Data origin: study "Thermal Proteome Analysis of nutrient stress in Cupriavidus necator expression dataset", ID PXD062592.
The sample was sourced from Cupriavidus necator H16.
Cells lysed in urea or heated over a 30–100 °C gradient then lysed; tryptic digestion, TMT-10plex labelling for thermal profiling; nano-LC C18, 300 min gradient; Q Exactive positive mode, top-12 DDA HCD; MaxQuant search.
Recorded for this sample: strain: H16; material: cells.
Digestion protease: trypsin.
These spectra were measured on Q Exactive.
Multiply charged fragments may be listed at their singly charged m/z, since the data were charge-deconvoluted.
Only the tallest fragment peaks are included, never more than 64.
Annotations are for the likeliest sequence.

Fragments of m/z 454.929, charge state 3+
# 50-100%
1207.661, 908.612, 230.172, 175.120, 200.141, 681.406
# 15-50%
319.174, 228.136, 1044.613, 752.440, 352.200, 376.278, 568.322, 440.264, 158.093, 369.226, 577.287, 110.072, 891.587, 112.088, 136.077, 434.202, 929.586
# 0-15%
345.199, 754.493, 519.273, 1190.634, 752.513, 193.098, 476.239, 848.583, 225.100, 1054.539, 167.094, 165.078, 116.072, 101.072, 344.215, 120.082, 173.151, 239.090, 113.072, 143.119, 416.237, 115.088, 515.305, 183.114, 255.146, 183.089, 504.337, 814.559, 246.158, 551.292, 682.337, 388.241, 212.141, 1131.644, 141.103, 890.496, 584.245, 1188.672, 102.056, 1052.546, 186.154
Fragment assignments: y1 = 175.120, y3 = 319.174, y4 = 434.202, b1 = 344.215, b3 = 814.559, b4 = 929.586, b5 = 1044.613, b6 = 1131.644, b7 = 1188.672, y1-NH3 = 158.093, imm. R-NH3 = 112.088, tag ion = 230.172
Peptide: [TMT6plex]-NLK[TMT6plex]DDSGR, very strong
Molecular formula: C51[13C]8H101N15[15N]2O19 | Bonds covered: 6 of 7 | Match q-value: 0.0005 | Organism: Cupriavidus necator | Precursor neutral mass: 1361.765 Da